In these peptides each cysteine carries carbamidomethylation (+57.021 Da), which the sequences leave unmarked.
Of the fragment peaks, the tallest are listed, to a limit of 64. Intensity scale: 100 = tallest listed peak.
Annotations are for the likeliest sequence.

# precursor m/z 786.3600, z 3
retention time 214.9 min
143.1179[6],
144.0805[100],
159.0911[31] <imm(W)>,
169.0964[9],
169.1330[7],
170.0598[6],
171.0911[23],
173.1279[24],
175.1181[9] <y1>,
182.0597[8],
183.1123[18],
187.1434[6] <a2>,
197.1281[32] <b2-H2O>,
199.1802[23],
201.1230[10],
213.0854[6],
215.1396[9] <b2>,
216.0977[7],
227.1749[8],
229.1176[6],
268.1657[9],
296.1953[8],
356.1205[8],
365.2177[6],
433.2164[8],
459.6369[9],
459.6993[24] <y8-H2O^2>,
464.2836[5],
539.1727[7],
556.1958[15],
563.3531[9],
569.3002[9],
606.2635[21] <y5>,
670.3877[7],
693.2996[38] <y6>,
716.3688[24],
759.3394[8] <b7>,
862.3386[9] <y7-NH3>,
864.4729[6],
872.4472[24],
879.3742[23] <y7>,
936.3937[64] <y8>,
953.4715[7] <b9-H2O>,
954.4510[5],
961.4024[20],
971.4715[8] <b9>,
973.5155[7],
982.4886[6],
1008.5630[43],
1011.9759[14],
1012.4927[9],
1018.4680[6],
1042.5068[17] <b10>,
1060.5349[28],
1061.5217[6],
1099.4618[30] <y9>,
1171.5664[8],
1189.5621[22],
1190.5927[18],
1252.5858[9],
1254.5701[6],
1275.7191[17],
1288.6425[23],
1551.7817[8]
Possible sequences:
#1 LTESPCALVASQYGWSGNMER isolated at M+1 - 85%
Modifications: only the fixed ones; Chemical formula: C100H154N28O34S2; Intensity explained: 33%; Cleavages seen: 10 of 20; Protein match: Endoplasmin (HSP90B1, P14625); Location: 640-660; Taxon: Homo sapiens; Precursor neutral mass: 2356.058 Da (M+1 peak); Order taken from the database: L1-T2, E3-A7, L8-V9, S11-Q12, G17-E20

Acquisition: The material is from Homo sapiens. Cleaved with trypsin. Precursors were fragmented using HCD.